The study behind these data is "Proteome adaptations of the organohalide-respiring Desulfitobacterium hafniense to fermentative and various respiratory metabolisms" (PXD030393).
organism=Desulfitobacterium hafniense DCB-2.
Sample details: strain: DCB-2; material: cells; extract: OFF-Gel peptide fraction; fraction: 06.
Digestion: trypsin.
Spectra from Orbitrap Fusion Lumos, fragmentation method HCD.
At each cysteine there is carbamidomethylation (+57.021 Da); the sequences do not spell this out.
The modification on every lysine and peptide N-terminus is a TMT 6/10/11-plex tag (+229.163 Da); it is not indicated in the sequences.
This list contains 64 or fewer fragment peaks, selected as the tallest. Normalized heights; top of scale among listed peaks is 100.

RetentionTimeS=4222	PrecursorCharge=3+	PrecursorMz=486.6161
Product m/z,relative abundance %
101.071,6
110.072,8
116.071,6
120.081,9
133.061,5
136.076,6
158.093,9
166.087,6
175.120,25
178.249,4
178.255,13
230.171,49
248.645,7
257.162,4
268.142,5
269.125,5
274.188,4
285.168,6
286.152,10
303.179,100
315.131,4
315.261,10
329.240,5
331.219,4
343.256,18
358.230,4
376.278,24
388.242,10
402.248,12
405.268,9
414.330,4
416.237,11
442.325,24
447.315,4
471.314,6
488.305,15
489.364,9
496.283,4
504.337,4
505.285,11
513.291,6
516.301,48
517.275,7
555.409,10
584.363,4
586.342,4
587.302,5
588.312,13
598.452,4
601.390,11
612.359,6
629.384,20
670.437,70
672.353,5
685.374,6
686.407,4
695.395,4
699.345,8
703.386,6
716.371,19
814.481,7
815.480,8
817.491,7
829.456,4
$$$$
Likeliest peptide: TGQILQADQVR
ID confidence: 0.99
Modifications: only the fixed ones
Precursor error: +4.4 ppm
Matched intensity: 36%
Observed mass: 1456.826 Da
Order taken from the database: none
Ion assignments:
230.171: tag ion
516.301: b_3
175.120: y_1
629.384: b_4
716.371: y_6
488.305: a_3
588.312: y_5
402.248: y_3
601.390: a_4
388.242: b_2
158.093: y_1-NH3
699.345: y_6-NH3
517.275: y_4
612.359: b_4-NH3
101.071: imm Q
257.162: y_2-NH3
274.188: y_2
331.219: b_1
829.456: y_7
315.131: int(QAD)